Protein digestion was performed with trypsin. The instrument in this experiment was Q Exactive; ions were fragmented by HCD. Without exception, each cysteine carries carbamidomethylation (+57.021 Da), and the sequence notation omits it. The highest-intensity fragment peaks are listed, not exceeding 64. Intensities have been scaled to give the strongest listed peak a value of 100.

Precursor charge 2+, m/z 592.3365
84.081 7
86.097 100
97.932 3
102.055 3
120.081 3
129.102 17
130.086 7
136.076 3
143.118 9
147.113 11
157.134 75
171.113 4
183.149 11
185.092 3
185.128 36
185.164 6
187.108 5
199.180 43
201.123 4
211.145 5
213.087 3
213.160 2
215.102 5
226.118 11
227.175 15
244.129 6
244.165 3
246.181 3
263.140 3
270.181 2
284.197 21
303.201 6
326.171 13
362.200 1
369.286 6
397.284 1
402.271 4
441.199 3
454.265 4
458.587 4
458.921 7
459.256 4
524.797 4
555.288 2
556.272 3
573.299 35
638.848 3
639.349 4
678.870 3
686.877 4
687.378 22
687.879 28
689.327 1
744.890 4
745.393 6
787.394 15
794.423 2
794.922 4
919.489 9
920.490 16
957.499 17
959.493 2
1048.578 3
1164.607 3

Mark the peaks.
84.08: immonium K-NH3
86.10: immonium L/I
129.10: y1-H2O
130.09: y1-NH3
143.12: internal LG-CO
147.11: y1
171.11: internal LG
185.09: internal DP-CO
185.16: internal IV-CO
187.11: y2-NH3
199.18: a2
213.09: internal DP
213.16: internal IV
215.10: internal VD
227.18: b2
270.18: internal GIV
284.20: b3
362.20: y4
369.29: a4
397.28: b4
555.29: y6-H2O
556.27: y6-NH3
573.30: y6
787.39: y8
957.50: y10

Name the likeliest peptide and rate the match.
LLGIVDPNGTGK
How sure: 99%

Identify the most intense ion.
Ion: immonium L/I. m/z: 86.097. Corresponds to the immonium ion of leucine or isoleucine.

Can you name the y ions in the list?
y1, y4, y6, y8 and y10.